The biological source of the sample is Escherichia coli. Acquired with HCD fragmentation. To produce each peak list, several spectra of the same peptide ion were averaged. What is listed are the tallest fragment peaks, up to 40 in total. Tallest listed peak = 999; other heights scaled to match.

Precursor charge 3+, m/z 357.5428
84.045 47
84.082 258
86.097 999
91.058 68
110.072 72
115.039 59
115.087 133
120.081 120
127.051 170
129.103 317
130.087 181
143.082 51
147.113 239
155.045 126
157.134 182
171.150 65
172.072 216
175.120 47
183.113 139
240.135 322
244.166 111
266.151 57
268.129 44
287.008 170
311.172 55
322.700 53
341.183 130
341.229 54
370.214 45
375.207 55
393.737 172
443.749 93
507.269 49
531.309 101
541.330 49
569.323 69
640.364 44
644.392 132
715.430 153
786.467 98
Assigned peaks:
84.082 → imm. K-NH3
86.097 → imm. L/I
115.087 → int. AA-CO
129.103 → y1-H2O
130.087 → y1-NH3
143.082 → int. AA
147.113 → y1
155.045 → b2-NH3
172.072 → b2
268.129 → b3-NH3
322.700 → y5²⁺
341.229 → int. AIR
370.214 → int. NIAA
375.207 → y3
393.737 → y7²⁺
531.309 → y4
644.392 → y5
715.430 → y6
786.467 → y7
Putative peptide: GNIAAIRPMK
Conf.: 99%
Runners-up: n/a
Modifications: none
Chemical formula: C46H83N15O12S
Matched intensity: 62%
Order not fixed by the main ion series: G1-N2, P8-M9